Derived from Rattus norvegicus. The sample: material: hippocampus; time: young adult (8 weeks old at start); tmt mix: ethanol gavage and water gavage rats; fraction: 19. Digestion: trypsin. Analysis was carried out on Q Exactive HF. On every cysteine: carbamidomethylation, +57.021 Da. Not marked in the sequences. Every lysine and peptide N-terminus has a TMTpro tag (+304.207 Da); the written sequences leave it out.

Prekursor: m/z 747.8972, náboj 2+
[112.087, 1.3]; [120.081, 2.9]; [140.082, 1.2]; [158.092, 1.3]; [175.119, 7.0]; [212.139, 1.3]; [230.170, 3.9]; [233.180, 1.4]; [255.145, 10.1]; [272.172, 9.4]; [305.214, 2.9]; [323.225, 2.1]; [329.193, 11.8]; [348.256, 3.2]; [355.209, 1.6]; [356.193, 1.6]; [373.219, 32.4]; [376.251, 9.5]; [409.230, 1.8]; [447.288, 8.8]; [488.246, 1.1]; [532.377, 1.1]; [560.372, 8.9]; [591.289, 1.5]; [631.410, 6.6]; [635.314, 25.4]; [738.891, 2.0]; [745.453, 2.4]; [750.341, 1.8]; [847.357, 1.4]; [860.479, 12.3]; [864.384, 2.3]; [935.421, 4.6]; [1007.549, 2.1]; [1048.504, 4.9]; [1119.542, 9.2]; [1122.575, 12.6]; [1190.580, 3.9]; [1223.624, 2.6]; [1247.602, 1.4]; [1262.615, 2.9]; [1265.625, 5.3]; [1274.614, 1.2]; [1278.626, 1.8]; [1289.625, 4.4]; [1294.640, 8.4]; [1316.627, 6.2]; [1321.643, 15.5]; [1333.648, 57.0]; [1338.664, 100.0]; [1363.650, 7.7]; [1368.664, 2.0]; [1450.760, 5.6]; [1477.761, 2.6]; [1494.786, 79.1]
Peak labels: 175.119 y1 +R; 272.172 y2 +P; 373.219 y3 +T; 488.246 y4 +D; 635.314 y5 +F; 750.341 y6 +D; 864.384 y7 +N; 935.421 y8 +A; 1048.504 y9 +L; 1119.542 y10 +A; 376.251 b1 +A; 447.288 b2 +A; 560.372 b3 +L; 631.410 b4 +A; 745.453 b5 +N; 860.479 b6 +D; 1007.549 b7 +F; 1122.575 b8 +D; 1223.624 b9 +T; 158.092 y1-NH3; 255.145 y2-NH3; 355.209 y3-H2O; 356.193 y3-NH3; 847.357 y7-NH3; 348.256 a1; 532.377 a3; 738.891 parent-H2O(2+); 1494.786 parent; 112.087 R-NH3 immonium; 120.081 F immonium; 305.214 whole tag
ID: AALANDFDTPR (almost certain, 99%)
PTMs: only the fixed ones; Chemical formula: C59[13C]7H104N16[15N]2O21; Precursor mass error: -0.0 ppm; Intensity explained: 52%; Residues the ladder does not order: none